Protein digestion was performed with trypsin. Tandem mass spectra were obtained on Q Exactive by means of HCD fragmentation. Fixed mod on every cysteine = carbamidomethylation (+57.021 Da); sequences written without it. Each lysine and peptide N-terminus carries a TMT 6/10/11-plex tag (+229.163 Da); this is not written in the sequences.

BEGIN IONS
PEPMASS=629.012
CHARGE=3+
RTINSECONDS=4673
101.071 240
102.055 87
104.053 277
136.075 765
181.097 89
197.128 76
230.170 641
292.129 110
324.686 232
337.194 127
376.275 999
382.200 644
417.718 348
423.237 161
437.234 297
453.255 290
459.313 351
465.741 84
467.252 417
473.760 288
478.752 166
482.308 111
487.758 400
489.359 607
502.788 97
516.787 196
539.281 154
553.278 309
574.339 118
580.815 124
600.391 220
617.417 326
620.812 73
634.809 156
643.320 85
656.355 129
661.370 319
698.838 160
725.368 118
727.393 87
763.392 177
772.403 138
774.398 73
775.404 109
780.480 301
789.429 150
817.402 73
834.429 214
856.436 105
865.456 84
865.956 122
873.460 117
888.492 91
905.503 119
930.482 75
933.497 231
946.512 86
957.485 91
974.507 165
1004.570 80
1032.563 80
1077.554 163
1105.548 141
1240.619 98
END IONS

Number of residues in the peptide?
Length: 12 residues.

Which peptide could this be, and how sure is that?
SRAEAETMYQIK
Posterior probability: 99%

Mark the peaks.
101.071  imm. Q
102.055  imm. E
104.053  imm. M
136.075  imm. Y
230.170  intact tag
292.129  int. YQ
337.194  b4^2+
376.275  y1
437.234  b6^2+
478.752  b7-H2O^2+
487.758  b7^2+
489.359  y2
553.278  b8^2+
600.391  y3-NH3
617.417  y3
634.809  b9^2+
656.355  b4-NH3
698.838  b10^2+
727.393  b5-NH3
780.480  y4
856.436  b6-NH3
873.460  b6
946.512  a7
957.485  b7-NH3
974.507  b7
1077.554  a8
1105.548  b8
Probably co-isolated: RFDDAVVQSDM[+15.9949]K, charge 3, m/z 629.00; its peaks: y4 725.368, b4 763.392, b5 834.429, b6 933.497, b7 1032.563